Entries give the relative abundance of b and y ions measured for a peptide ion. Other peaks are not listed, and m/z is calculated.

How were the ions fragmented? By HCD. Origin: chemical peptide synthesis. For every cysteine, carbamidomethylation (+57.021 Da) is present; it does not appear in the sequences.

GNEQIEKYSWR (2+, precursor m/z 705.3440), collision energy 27
172.072, 20 = b2
301.114, 20 = b3
429.173, 40 = b4
448.230, 40 = y3
542.257, 20 = b5
555.291, 40 = y8^2+
611.294, 80 = y4
619.812, 40 = y9^2+
739.389, 60 = y5
868.431, 100 = y6
981.515, 60 = y7

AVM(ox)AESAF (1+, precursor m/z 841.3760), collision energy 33
166.086, 10 = y1
171.113, 21 = b2
237.123, 4 = y2
318.148, 100 = b3
324.155, 2 = y3
389.185, 35 = b4
518.228, 12 = b5
605.260, 6 = b6

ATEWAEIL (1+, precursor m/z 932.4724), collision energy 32
132.102, 6 = y1
173.092, 42 = b2
245.186, 11 = y2
302.135, 100 = b3
488.214, 40 = b4
559.251, 59 = b5
688.294, 50 = b6
801.378, 11 = b7

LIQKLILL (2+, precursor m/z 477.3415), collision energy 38
132.102, 51 = y1
227.175, 67 = b2
245.186, 38 = y2
298.710, 2 = b5^2+
355.234, 31 = b3
358.270, 1 = y3
483.329, 81 = b4
596.413, 100 = b5
599.449, 12 = y5
709.497, 40 = b6
727.508, 7 = y6
822.581, 2 = b7

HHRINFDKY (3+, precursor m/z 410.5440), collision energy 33
138.066, 6 = b2^2+
182.081, 86 = y1
216.117, 8 = b3^2+
275.125, 26 = b2
310.176, 14 = y2
329.680, 28 = b5^2+
403.214, 22 = b6^2+
431.226, 7 = b3
460.728, 100 = b7^2+
478.253, 3 = y7^2+
524.775, 26 = b8^2+
544.310, 4 = b4
546.783, 23 = y8^2+
658.353, 12 = b5
805.422, 4 = b6
920.449, 23 = b7